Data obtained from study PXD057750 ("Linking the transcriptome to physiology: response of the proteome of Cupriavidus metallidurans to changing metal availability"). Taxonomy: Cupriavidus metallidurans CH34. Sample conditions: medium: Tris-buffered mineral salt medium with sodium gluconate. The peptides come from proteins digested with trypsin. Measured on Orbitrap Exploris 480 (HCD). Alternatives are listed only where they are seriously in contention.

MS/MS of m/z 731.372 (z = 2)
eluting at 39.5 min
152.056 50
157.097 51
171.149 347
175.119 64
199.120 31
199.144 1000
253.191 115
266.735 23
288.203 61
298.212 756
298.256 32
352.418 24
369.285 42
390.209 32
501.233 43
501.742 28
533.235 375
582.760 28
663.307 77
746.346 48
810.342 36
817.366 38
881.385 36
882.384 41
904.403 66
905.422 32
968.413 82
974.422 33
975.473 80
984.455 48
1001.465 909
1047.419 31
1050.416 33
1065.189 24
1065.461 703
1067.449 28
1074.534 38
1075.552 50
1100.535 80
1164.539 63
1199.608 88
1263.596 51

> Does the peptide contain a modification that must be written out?
Yes. What should be reported: oxidation on M8.

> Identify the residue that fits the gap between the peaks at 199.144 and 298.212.
The gap comes to 99.068. The residue that fits is valine (V), residue mass 99.068.

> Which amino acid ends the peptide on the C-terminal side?
R, that is, arginine.

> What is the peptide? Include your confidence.
VVVVPSAM[Oxidation]SGETNR
Confidence: 0.99

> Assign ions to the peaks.
171.15 -> a2; 175.12 -> y1; 199.14 -> b2; 298.21 -> b3; 390.21 -> y3; 501.23 -> y10-CH4SO^2+; 533.24 -> y10^2+; 663.31 -> y6; 746.35 -> y7-CH4SO; 810.34 -> y7; 881.39 -> y8; 968.41 -> y9; 1001.47 -> y10-CH4SO; 1065.46 -> y10; 1100.54 -> y11-CH4SO; 1164.54 -> y11; 1199.61 -> y12-CH4SO; 1263.60 -> y12

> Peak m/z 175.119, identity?
The peak at m/z 175.119 is assigned to y1, which represents the last residue (R), charge 1+.

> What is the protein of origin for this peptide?
Aspartokinase (lysC, Q1LPF1), residues 36 to 49.